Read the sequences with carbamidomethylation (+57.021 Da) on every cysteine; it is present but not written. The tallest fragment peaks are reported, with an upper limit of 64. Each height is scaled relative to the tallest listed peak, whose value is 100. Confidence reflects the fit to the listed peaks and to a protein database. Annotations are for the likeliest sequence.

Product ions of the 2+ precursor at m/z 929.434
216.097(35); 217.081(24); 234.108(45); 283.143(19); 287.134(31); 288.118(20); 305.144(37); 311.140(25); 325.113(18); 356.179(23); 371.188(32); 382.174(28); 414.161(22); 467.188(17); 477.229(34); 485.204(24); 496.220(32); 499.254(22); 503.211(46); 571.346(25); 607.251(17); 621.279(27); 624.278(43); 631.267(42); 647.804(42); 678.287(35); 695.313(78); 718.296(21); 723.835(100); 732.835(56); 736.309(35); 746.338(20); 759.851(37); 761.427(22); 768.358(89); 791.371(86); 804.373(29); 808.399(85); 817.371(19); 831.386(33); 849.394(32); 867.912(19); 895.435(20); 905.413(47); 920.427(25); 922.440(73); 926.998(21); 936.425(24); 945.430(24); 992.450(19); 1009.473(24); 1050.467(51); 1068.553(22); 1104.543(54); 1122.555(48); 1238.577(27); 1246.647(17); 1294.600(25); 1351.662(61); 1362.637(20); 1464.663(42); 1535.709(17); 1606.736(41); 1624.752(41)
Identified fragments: 234.11: y(2); 305.14: y(3); 477.23: y(5); 621.28: y(7); 736.31: y(8); 849.39: y(9); 936.43: y(10); 1050.47: y(11); 1362.64: y(14); 311.14: b(2); 382.17: b(3); 496.22: b(4); 624.28: b(5); 695.31: b(6); 808.40: b(7); 922.44: b(8); 1009.47: b(9); 1122.56: b(10); 1294.60: b(12); 1624.75: b(16); 216.10: y(2)-H2O; 217.08: y(2)-NH3; 287.13: y(3)-H2O; 288.12: y(3)-NH3; 718.30: y(8)-H2O; 831.39: y(9)-H2O; 607.25: b(5)-NH3; 678.29: b(6)-NH3; 791.37: b(7)-NH3; 905.41: b(8)-NH3; 992.45: b(9)-NH3; 1104.54: b(10)-H2O; 1464.66: b(14)-H2O; 1535.71: b(15)-H2O; 1606.74: b(16)-H2O; 283.14: a(2); 920.43: precursor-H2O++
Ranking:
1. YFANQALNSIDGSTAAQS 99%
PTMs: none
Molecular formula: C79H120N22O30
Cleavages seen: 14 of 17
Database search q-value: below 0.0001
Protein match: Serine/threonine-protein phosphatase 2A 65 kDa regulatory subunit A alpha isoform (PP2AA1, Q38845)
Residues: 571-588
Order not fixed by the main ion series: Y1-F2, T14-A15, Q17-S18

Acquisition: Organism: Arabidopsis thaliana. The proteins underwent trypsin digestion. Instrument used: maXis.